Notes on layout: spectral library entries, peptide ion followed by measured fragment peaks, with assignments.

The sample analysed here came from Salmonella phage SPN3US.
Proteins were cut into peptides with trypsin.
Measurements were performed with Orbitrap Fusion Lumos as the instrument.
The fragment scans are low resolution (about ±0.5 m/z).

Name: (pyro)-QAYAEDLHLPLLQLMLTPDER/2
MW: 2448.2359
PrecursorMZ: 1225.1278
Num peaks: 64
110.11 407 H immonium
129.18 135
136.01 202 Y immonium
175.14 275 y1
197.06 134
201.10 164
213.15 177
223.23 321
227.17 198
228.29 160
245.10 181
251.12 323
262.12 168
298.15 144
304.21 999 y2
310.16 150
316.06 399
346.20 298 b3
358.16 175
364.19 279
365.07 138
366.25 241
374.10 192
417.22 521 b4
460.17 138
471.14 166
479.11 348
480.28 162
484.25 142
488.20 153
499.19 372 y4-NH3
516.21 394 y4
517.22 172 y4 iso1
546.21 207 b5
555.25 236
556.12 201
568.16 137
569.08 139
575.14 140
601.24 144
617.32 240 y5
618.19 154
661.15 635 b6
662.09 370
684.20 233
685.23 146
730.23 194 y6
731.16 200
774.33 177 b7
827.18 160
861.33 157 y7
883.29 282
884.23 197
911.31 962 b8
912.26 634 b8 iso1
916.48 161
996.43 197 a9
1024.42 497 b9
1025.47 344 b9 iso1
1215.48 142
1216.46 157
1425.55 682
1426.55 592
1427.50 214
How sure: 0.99

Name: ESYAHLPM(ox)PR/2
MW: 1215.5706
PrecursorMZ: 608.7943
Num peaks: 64
110.04 999 H immonium
120.07 200
129.09 853
130.07 326
136.07 735 Y immonium
147.03 425
155.16 122
169.12 213
175.05 247 y1
185.09 122
199.13 207
200.15 445
201.20 128
209.11 266
217.07 152 b2
223.22 192
235.11 137
245.07 156
246.13 120
251.17 185
255.14 142 y2-NH3
267.05 155
272.17 131 y2
276.17 162
294.12 157
301.14 191
316.19 239
319.10 123
322.14 142
351.87 128
362.10 213 b3-H2O
365.13 195
372.19 123
374.34 116
380.12 151 b3
383.71 314 y6²⁺
409.22 136
416.23 139
435.17 144
452.24 847
495.25 123
516.19 919 y4
542.19 212
544.18 136 y9²⁺
560.07 196
565.24 381
567.77 175
570.18 245 b5-H2O
576.76 217
588.13 238 b5
591.30 128
599.75 272 p-H2O²⁺
600.55 134
613.30 125
629.30 346 y5
630.25 132 y5 iso1
701.29 136 b6
702.34 426
759.43 141
766.36 304 y6
773.37 262
874.32 126
987.42 141
1088.45 154
How sure: 0.99

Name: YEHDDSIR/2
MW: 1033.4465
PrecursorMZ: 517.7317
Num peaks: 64
110.07 187 H immonium
129.22 14
136.05 275
156.17 15
158.10 22 y1-NH3
175.17 100 y1
185.15 14
202.20 29
204.33 21
221.21 16
247.24 12
249.16 34
253.14 54
265.24 229 a2
267.13 35
275.10 11
288.28 15
293.18 61 b2
304.19 22
305.20 26
362.80 20 y6-H2O²⁺
364.24 14
368.05 34
371.74 999 y6²⁺
375.25 136 y3
376.41 15 y3 iso1
385.45 11
386.29 16
395.02 14
403.49 16
404.47 12
412.29 22 b3-H2O
418.19 14
418.79 13
427.31 224 y7-H2O²⁺
428.40 12
430.16 68 b3
431.24 13 b3 iso1
436.28 124 y7²⁺
441.34 15
455.15 15
472.49 11
477.90 13
479.16 14
487.93 11
490.34 182 y4
491.28 21 y4 iso1
499.62 29
500.23 94
501.06 12
502.74 11
509.03 85 p-H2O²⁺
545.21 17
550.41 12
605.33 394 y5
606.39 24 y5 iso1
660.25 20
729.31 12
742.40 353 y6
743.45 36 y6 iso1
747.45 16
853.48 15
871.41 71 y7
872.30 13 y7 iso1
How sure: 0.99

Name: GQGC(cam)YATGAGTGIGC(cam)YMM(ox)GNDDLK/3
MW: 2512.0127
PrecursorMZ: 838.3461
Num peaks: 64
120.29 105
129.18 209 y1-H2O
133.04 108
136.15 213 Y immonium
147.17 235 y1
169.02 166
175.16 216
185.13 438
186.10 170
187.09 109
198.12 178
199.16 129
201.19 155
209.16 123
212.17 119
213.20 109
216.23 124
219.17 109
228.29 127
233.22 142
243.14 146 b3
260.22 282 y2
270.11 206
272.24 129
279.17 999
282.17 108
299.19 124
301.25 112
329.24 148
335.15 108
340.34 180
358.15 132
364.13 160
375.19 156 y3 or a4
403.23 110 b4
404.21 157
436.62 111
521.53 102
553.22 121
565.97 137
593.18 101
598.27 102
604.35 150 y5
606.50 189
643.19 111
661.39 294 y6
669.05 125
703.22 108
717.37 104
744.41 227
751.46 107
762.40 107
774.40 145
808.41 255 y7
820.42 134
821.26 152
829.45 167
875.51 122
939.37 133 y8
985.47 113
1038.73 111
1054.47 136
1102.47 118 y9
1255.43 104
How sure: 0.90
Could also be: GQGC(cam)YATGAGTGIGC(cam)YM(ox)MGNDDLK - 0.05